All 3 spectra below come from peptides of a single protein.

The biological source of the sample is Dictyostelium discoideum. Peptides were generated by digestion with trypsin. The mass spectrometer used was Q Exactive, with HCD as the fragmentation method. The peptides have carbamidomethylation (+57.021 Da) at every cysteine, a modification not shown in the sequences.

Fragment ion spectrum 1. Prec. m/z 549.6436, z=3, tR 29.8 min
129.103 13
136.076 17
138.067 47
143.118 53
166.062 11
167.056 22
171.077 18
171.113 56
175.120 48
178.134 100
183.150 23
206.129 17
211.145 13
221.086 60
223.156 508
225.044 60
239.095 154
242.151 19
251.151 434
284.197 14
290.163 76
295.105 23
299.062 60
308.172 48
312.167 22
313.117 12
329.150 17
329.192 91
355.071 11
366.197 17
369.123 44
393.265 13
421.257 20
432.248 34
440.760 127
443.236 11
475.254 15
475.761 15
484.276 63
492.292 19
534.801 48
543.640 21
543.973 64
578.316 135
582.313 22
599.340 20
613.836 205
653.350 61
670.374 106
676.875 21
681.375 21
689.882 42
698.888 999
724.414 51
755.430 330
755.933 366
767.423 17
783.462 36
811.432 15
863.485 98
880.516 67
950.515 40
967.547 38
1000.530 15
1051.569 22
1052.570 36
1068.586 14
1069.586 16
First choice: HLGLASTSPLAGGRPGR
Confidence: almost certain
Other candidates: nothing close
What each peak is: 175.120 y1; 329.192 y3; 599.340 y6; 670.374 y7; 783.462 y8; 880.516 y9; 440.760 y9++; 967.547 y10; 484.276 y10++; 1068.586 y11; 534.801 y11++; 578.316 y12++; 613.836 y13++; 698.888 y15++; 755.430 y16++; 251.151 b2; 308.172 b3; 421.257 b4; 492.292 b5; 312.167 y3-NH3; 582.313 y6-NH3; 653.350 y7-NH3; 863.485 y9-NH3; 432.248 y9-NH3++; 950.515 y10-NH3; 475.761 y10-NH3++; 1051.569 y11-NH3; 689.882 y15-H2O++; 223.156 a2; 393.265 a4; 543.640 prec-H2O+++; 143.118 internal-LG-CO; 171.113 internal-LG; 183.150 internal-PL-CO; 211.145 internal-PL; 242.151 internal-GLA; 284.197 internal-LGL; 755.933 y16++ iso1; 1069.586 y11 iso1

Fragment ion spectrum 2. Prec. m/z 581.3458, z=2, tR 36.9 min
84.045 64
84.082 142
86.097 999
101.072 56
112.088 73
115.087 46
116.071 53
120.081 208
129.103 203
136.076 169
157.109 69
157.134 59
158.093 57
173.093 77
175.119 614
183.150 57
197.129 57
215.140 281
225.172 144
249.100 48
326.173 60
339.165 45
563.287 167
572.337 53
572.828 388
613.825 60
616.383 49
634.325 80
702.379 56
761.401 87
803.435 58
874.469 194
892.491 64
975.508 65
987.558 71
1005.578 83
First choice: RIFEGSALLR
Confidence: almost certain
Other candidates: nothing close
What each peak is: 175.119 y1; 616.383 y6; 892.491 y8; 1005.578 y9; 761.401 b7; 874.469 b8; 987.558 b9; 157.109 y1-H2O; 158.093 y1-NH3; 572.337 prec-H2O++; 572.828 prec-NH3++; 84.045 imm(E-H2O); 86.097 imm(L/I); 112.088 imm(R-NH3); 120.081 imm(F)

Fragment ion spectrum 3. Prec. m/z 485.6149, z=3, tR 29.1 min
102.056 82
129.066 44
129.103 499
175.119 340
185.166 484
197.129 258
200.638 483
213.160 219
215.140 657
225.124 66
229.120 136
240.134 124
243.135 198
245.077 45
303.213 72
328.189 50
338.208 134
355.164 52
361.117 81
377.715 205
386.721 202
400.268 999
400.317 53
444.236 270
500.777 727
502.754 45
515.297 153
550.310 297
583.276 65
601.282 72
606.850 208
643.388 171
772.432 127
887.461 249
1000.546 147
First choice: ELLVLDEKDPKR
Confidence: almost certain
Other candidates: nothing close
What each peak is: 175.119 y1; 303.213 y2; 400.268 y3; 200.638 y3++; 515.297 y4; 643.388 y5; 772.432 y6; 386.721 y6++; 887.461 y7; 444.236 y7++; 1000.546 y8; 500.777 y8++; 550.310 y9++; 606.850 y10++; 243.135 b2; 377.715 y6-H2O++; 225.124 b2-H2O; 338.208 b3-H2O; 102.056 a1; 215.140 a2; 185.166 internal-LV-CO; 213.160 internal-LV; 229.120 internal-LD; 245.077 internal-DE; 328.189 internal-VLD

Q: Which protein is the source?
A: Small ribosomal subunit protein uS4 (rps9, P14132).

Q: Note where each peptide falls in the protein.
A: ELLVLDEKDPKR (55-66), RIFEGSALLR (66-75), HLGLASTSPLAGGRPGR (152-168).

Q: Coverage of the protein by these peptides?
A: 38/185 residues (21%).